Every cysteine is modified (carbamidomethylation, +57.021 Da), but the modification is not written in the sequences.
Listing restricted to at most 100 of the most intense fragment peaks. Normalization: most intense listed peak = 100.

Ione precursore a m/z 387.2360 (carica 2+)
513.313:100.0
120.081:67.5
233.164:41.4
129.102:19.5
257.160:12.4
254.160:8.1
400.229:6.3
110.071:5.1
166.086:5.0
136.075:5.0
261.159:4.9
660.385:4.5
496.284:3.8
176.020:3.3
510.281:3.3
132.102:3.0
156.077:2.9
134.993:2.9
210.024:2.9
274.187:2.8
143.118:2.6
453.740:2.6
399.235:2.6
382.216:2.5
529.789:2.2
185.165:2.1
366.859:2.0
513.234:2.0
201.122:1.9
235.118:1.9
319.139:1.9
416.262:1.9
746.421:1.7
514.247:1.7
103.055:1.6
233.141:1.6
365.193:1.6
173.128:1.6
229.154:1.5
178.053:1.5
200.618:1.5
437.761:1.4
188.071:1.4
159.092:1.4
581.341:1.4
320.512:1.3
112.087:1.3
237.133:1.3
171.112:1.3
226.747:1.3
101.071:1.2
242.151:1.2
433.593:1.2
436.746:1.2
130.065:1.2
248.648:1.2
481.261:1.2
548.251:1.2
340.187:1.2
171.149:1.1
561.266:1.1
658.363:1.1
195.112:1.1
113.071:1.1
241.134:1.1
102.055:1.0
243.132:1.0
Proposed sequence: LFPVARA 0.35; alternatively LFPRGAL 0.30
Precursor neutral mass: 772.457 Da
Ions assigned under the best match:
mz,ion
112.087,Imm-R-NH3
120.081,Imm-F
143.118,int VA-CO
171.112,int VA
233.164,a2
248.648,y5-NH3 2+
257.160,y5 2+
261.159,b2
399.235,y4-NH3
416.262,y4
496.284,y5-NH3
513.313,y5
660.385,y6

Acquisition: Organism of origin: Homo sapiens. Conditions of this sample: material: prefrontal cortex, sarkosyl-insoluble filament extract; clinical group: FTLD-TDP type C; extract: sarkosyl-insoluble, chymotrypsin digest; fraction: 4. The digestion used chymotrypsin. Note that the data were acquired on Q Exactive Plus with HCD fragmentation.